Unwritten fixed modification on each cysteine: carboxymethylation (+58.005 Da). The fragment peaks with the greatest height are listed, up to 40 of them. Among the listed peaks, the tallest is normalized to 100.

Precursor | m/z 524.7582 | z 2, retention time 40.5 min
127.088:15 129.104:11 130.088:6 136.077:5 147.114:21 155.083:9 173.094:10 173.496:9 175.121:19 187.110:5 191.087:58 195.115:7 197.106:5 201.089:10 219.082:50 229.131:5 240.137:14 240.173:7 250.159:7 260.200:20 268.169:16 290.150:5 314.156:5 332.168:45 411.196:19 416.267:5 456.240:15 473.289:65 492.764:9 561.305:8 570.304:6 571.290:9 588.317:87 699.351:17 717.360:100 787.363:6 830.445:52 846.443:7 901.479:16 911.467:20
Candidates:
- M(+15.99)ALEN(+0.98)GGLAR | 99%
Precursor mass error: -0.0 ppm | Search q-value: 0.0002
Marked peaks: 175.121 [y1]; 416.267 [y4]; 473.289 [y5]; 588.317 [y6]; 717.360 [y7]; 830.445 [y8]; 901.479 [y9]; 219.082 [b2]; 332.168 [b3]; 229.131 [y2-NH3]; 571.290 [y6-NH3]; 699.351 [y7-H2O]; 155.083 [b2-CH4SO]; 268.169 [b3-CH4SO]; 314.156 [b3-H2O]; 191.087 [a2]; 492.764 [prec-CH4SO(2+)]

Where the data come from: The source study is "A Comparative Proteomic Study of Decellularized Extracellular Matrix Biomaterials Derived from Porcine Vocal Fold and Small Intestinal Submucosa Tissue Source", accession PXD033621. The biological material was derived from Sus scrofa. Experimental condition: material: small intestinal submucosa; treatment: decellularized (commercial). Digestion protease: trypsin. MS instrument: Orbitrap Fusion.